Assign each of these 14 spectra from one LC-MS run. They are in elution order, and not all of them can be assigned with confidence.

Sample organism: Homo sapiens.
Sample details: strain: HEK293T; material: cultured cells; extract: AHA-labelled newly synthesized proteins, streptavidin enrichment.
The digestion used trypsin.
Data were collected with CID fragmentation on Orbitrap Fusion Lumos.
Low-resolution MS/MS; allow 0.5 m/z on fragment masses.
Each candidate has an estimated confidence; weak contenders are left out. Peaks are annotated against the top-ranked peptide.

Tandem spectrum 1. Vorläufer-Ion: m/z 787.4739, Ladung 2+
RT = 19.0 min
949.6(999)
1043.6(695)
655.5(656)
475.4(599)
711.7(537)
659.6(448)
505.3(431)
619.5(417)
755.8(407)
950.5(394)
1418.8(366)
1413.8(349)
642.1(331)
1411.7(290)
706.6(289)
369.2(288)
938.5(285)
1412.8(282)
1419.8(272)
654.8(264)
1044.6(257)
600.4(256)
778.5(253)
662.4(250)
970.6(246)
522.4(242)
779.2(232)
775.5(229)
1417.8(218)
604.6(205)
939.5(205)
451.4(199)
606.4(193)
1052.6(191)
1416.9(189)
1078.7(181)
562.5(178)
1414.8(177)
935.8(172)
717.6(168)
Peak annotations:
ion	m/z
y1	451.4
y5	970.6
b2	505.3
b3	604.6
b4	717.6
y6-17	1052.6
prec-18^2+	778.5
Candidate: (tmtpro)-SIVLNEYK(tmtpro)
How sure: 75%
Next best: (tmtpro)-SIVTLSM(ox)AK(tmtpro) - 15%
The fragments do not clearly separate these candidates.

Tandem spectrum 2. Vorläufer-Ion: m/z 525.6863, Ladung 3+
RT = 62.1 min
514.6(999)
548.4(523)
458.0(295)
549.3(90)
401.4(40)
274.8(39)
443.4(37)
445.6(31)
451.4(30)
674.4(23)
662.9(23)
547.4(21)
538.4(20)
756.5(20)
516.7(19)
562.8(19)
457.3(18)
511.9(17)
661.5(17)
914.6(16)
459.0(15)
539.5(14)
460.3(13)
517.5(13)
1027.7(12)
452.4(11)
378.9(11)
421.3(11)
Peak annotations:
ion	m/z
y1	451.4
y2	548.4
y2^2+	274.8
y3	661.5
b5^2+	401.4
b6	914.6
b6^2+	458.0
b7	1027.7
b7^2+	514.6
y1 13C	452.4
y2 13C	549.3
Candidate: (tmtpro)-NAIVVLIPK(tmtpro)
How sure: 90%
Next best: none found
Molecular formula: C62[13C]14H133N13[15N]4O17 | Share of listed intensity explained: 86% | Stretches of unproven order: N1-V5

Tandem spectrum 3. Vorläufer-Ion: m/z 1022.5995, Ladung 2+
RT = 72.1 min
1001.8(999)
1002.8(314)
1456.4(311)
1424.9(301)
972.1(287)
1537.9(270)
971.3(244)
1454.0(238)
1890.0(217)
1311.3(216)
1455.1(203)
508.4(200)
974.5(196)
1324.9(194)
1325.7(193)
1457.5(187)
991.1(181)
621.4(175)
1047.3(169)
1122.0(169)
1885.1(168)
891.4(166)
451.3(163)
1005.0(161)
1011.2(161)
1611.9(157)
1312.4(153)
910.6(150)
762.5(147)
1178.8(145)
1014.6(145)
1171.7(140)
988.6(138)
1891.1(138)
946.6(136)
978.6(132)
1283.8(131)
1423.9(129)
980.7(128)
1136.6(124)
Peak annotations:
ion	m/z
y1	451.3
y2	508.4
y3	621.4
y6	980.7
b5	762.5
b10	1324.9
b11	1423.9
b10 13C	1325.7
Candidate: (tmtpro)-ESGAINTSLFVLGK(tmtpro)
How sure: 90%
Next best: none found
Molecular formula: C80[13C]14H156N18[15N]4O27 | Share of listed intensity explained: 16% | Stretches of unproven order: E1-I5, N6-S8, L9-F10

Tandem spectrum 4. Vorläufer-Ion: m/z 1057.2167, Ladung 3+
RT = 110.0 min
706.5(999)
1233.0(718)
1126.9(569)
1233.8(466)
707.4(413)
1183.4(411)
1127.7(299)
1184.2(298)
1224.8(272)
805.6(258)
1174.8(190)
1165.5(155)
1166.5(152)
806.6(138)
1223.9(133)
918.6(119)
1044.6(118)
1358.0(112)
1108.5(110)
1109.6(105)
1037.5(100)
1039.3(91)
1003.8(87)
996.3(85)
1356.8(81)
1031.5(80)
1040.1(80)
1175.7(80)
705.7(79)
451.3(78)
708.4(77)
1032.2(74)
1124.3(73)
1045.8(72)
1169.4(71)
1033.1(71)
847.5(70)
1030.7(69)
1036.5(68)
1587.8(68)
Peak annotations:
ion	m/z
y1	451.3
y4	706.5
y5	805.6
y6	918.6
y17^2+	1031.5
b5	847.5
b7	1108.5
b8	1165.5
b16^2+	996.3
b18^2+	1126.9
b19^2+	1183.4
b20^2+	1233.0
b20-18^2+	1223.9
y4 13C	707.4
y5 13C	806.6
Candidate: (tmtpro)-GQGNWNM(ox)GPPGGLQEFNFIVPTGK(tmtpro)
How sure: 90%
Next best: none found
Molecular formula: C131[13C]14H219N33[15N]4O40S | Share of listed intensity explained: 57% | Stretches of unproven order: G1-W5, N6-M7, P9-F16, N17-F18, P21-G23

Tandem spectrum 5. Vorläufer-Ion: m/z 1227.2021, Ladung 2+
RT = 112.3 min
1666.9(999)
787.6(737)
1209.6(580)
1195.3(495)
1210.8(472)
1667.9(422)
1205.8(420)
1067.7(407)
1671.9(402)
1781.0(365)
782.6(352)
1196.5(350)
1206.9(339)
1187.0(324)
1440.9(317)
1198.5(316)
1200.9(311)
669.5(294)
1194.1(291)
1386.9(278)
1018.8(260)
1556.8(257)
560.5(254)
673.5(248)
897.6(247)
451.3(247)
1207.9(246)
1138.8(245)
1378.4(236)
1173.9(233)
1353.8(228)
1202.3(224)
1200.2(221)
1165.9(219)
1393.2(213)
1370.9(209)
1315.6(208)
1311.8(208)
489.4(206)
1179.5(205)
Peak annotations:
ion	m/z
y1	451.3
y3	669.5
y4	782.6
y5	897.6
y7	1067.7
y8	1138.8
y10	1353.8
y11	1440.9
y13	1666.9
y14	1781.0
y17^2+	1018.8
b2	489.4
b3	560.5
b4	673.5
b5	787.6
b10	1315.6
b11	1386.9
b13	1556.8
b14	1671.9
y13 13C	1667.9
Candidate: (tmtpro)-LAALNPESNTAGLDIFAK(tmtpro)
How sure: 99%
Next best: none found
Molecular formula: C98[13C]14H183N23[15N]4O33 | Share of listed intensity explained: 53% | Stretches of unproven order: P6-E7, N9-T10, G12-L13, F16-A17

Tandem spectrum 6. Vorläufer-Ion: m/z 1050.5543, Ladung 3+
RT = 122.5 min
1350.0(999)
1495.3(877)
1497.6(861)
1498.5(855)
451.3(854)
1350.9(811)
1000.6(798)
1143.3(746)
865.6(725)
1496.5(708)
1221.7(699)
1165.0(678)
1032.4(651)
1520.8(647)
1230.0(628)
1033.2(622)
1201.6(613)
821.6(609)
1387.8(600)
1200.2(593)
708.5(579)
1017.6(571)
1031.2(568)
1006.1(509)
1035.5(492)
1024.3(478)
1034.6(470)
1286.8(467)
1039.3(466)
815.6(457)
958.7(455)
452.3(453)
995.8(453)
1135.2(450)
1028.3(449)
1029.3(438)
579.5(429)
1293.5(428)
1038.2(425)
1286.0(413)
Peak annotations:
ion	m/z
y1	451.3
y2	579.5
y3	708.5
y4	821.6
y5	958.7
y8	1387.8
y10^2+	815.6
y16^2+	1143.3
y20^2+	1350.0
b5	865.6
b11	1520.8
b17^2+	1165.0
b18^2+	1221.7
b19^2+	1286.0
Candidate: (tmtpro)-FAVQDVNDVLDLEWDQHLEQK(tmtpro)
How sure: 99%
Next best: none found
Molecular formula: C129[13C]14H219N31[15N]4O44 | Share of listed intensity explained: 37% | Stretches of unproven order: A2-D5, V6-D11, L12-E13, W14-Q16

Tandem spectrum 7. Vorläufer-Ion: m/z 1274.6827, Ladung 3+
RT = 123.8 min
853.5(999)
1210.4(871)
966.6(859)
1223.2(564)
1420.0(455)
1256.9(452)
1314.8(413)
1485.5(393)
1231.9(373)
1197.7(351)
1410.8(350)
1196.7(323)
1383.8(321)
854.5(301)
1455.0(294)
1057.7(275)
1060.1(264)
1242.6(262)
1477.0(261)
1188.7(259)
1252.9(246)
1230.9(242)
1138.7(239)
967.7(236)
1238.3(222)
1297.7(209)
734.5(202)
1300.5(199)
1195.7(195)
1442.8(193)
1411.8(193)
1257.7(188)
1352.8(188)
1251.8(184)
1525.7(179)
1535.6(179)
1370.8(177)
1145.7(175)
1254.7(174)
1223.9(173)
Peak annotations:
ion	m/z
y8	853.5
y9	966.6
y13	1352.8
y26^2+	1254.7
b8	1057.7
b11	1314.8
b12	1442.8
b25^2+	1300.5
b29^2+	1485.5
b28-18^2+	1420.0
y8 13C	854.5
y9 13C	967.7
Candidate: (tmtpro)-AQAALQAVSAVQSGSLALSGGPSNEGTVLPGQSPVLR
How sure: 60%
Next best: none found

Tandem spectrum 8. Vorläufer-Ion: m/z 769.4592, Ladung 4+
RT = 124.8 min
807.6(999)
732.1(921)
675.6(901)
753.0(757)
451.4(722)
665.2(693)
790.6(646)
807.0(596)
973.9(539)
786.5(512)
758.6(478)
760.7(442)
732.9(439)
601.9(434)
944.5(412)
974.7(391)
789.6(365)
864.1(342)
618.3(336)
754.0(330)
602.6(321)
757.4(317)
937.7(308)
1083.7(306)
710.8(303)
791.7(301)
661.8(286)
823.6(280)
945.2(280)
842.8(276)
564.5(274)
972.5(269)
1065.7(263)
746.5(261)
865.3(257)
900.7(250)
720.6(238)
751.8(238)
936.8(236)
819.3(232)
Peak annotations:
ion	m/z
y1	451.4
y2	564.5
y4	790.6
y7	1083.7
y9^2+	807.0
b7	1065.7
b8^2+	601.9
b9^2+	675.6
b10^2+	732.1
b6-18	900.7
y4 13C	791.7
Candidate: (tmtpro)-LDALSNFHFIPK(tmtpro)PPVPEIK(tmtpro)
How sure: 99%
Next best: none found
Molecular formula: C128[13C]21H235N27[15N]6O35 | Share of listed intensity explained: 34% | Stretches of unproven order: L1-F7, P11-K12, P13-V15, P16-E17

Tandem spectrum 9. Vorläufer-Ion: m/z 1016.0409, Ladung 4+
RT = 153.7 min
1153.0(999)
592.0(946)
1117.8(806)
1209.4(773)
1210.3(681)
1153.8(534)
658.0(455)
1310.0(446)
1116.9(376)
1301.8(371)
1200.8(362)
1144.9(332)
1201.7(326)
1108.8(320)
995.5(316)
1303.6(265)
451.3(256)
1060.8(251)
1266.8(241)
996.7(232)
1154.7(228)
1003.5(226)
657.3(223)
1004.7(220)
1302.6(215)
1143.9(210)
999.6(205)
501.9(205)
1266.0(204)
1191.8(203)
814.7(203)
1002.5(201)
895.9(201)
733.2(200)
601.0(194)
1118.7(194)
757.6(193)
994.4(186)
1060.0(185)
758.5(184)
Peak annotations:
ion	m/z
y1	451.3
y15^2+	1002.5
y16^2+	1060.0
y17^2+	1116.9
y18^2+	1153.0
y19^2+	1209.4
y20^2+	1266.0
b8	1200.8
b8^2+	601.0
b8 13C	1201.7
Candidate: (tmtpro)-LDTNTSTYLMSLLANDTLNIVASDHRPFTTK(tmtpro)
How sure: 90%
Next best: none found
Molecular formula: C166[13C]14H292N42[15N]4O57S | Share of listed intensity explained: 29% | Stretches of unproven order: L1-Y8, L9-S11, T17-T30

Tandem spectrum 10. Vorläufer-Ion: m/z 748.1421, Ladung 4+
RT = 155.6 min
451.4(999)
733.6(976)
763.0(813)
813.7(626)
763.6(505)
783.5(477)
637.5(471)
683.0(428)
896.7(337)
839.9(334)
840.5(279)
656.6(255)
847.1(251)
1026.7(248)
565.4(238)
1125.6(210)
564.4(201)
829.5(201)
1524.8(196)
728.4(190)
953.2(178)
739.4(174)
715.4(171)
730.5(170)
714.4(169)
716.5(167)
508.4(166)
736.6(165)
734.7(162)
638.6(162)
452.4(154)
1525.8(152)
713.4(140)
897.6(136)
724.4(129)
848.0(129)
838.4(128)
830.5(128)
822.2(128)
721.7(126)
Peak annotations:
ion	m/z
y1	451.4
y2	637.5
y8^2+	683.0
y9^2+	733.6
y11^2+	839.9
b7	1125.6
b8^2+	656.6
b9^2+	713.4
b10	1524.8
b10^2+	763.0
b11^2+	813.7
b15^2+	1026.7
y9-18^2+	724.4
y1 13C	452.4
y2 13C	638.6
b10 13C	1525.8
Candidate: (tmtpro)-GILQYDMWNVTPTDLWDWK(tmtpro)
How sure: 90%
Next best: none found
Molecular formula: C128[13C]14H207N27[15N]4O37S | Share of listed intensity explained: 56% | Stretches of unproven order: G1-M7, P12-L15, W16-D17

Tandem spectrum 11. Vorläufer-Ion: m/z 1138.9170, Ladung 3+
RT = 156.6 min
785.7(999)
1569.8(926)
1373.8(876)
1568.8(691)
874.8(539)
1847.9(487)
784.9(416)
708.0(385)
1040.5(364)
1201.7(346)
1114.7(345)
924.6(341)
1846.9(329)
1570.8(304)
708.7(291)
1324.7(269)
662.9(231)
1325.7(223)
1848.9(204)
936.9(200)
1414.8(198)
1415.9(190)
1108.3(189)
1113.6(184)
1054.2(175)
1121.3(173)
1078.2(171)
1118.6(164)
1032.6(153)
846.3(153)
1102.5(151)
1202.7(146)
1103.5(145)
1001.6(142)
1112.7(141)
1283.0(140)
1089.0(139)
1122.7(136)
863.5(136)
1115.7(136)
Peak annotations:
ion	m/z
y10	1113.6
y12	1324.7
y12^2+	662.9
y14	1568.8
y14^2+	784.9
y17^2+	936.9
b7	1102.5
b8	1201.7
b10	1414.8
b10^2+	708.0
b14	1846.9
b8 13C	1202.7
y12 13C	1325.7
b10 13C	1415.9
Candidate: (tmtpro)-QSAFSNYVNVEFGVPFPNPANDLSDLLR
How sure: 90%
Next best: none found
Molecular formula: C149[13C]7H233N37[15N]2O47 | Share of listed intensity explained: 33% | Stretches of unproven order: Q1-Y7, N9-V10, F12-V14, P15-F16, P17-N18, P19-R28

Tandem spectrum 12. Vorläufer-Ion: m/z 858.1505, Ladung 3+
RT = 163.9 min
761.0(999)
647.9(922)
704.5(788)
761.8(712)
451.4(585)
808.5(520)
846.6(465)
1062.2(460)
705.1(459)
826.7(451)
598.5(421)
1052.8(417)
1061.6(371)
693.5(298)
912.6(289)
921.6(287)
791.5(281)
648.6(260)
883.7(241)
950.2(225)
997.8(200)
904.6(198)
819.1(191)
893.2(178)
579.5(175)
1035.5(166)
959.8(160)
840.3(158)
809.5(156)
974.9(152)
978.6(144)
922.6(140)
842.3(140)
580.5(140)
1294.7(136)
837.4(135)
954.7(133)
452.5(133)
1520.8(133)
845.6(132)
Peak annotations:
ion	m/z
y1	451.4
y2	579.5
y3	693.5
y4	808.5
y5	921.6
b5	912.6
b8^2+	598.5
b9	1294.7
b9^2+	647.9
b10^2+	704.5
b11	1520.8
b11^2+	761.0
b12^2+	826.7
b15^2+	997.8
b16^2+	1061.6
y4-17	791.5
y6-17	1035.5
y13^2+ or y5-17	904.6
b16-18^2+ or y6	1052.8
y1 13C	452.5
y4 13C	809.5
y5 13C	922.6
Candidate: (tmtpro)-IAEFFPDAVLIMLDNQK(tmtpro)
How sure: 99%
Next best: none found
Molecular formula: C107[13C]14H192N22[15N]4O32S | Share of listed intensity explained: 64% | Stretches of unproven order: I1-F5, P6-A8

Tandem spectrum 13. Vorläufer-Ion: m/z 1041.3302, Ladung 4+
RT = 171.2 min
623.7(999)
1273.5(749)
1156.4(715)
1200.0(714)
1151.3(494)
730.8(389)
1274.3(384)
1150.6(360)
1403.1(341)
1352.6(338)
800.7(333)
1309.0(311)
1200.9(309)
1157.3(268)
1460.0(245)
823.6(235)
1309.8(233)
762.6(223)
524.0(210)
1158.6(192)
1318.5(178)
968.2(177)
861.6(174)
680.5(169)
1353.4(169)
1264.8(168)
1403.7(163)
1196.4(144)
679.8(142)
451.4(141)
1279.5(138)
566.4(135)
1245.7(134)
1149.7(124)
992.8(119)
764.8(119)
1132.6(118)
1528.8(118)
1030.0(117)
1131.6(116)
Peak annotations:
ion	m/z
y18^2+	1156.4
y19^2+	1200.0
y20^2+	1273.5
y21^2+	1309.0
y22^2+	1352.6
y23^2+	1403.1
b5	762.6
b6	861.6
b8^2+	524.0
b10	1245.7
b10^2+	623.7
b12	1460.0
b12^2+	730.8
b13-18 or b24-17^2+	1528.8
Candidate: (tmtpro)-SLTGVVNAQALTSAFSPHTK(tmtpro)PWIGLAEALGTLM(ox)R
How sure: 80%
Next best: none found

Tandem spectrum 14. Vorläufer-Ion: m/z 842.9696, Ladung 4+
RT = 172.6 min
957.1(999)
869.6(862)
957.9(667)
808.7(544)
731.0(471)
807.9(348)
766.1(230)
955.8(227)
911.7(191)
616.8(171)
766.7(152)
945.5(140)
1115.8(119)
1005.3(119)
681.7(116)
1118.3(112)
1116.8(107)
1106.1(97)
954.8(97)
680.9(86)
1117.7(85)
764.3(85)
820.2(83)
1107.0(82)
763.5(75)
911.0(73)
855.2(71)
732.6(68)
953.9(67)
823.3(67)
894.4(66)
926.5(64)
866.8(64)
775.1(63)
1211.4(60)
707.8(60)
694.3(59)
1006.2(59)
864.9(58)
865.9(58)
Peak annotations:
ion	m/z
y9^2+	680.9
y11^2+	766.1
b14^2+	955.8
b15^2+	1005.3
b17^2+	1118.3
b3-17	694.3
b13-18^2+	911.0
Candidate: (tmtpro)-MFQNFPTELLLSLAVEPLTANFHK(tmtpro)
How sure: 60%
Next best: none found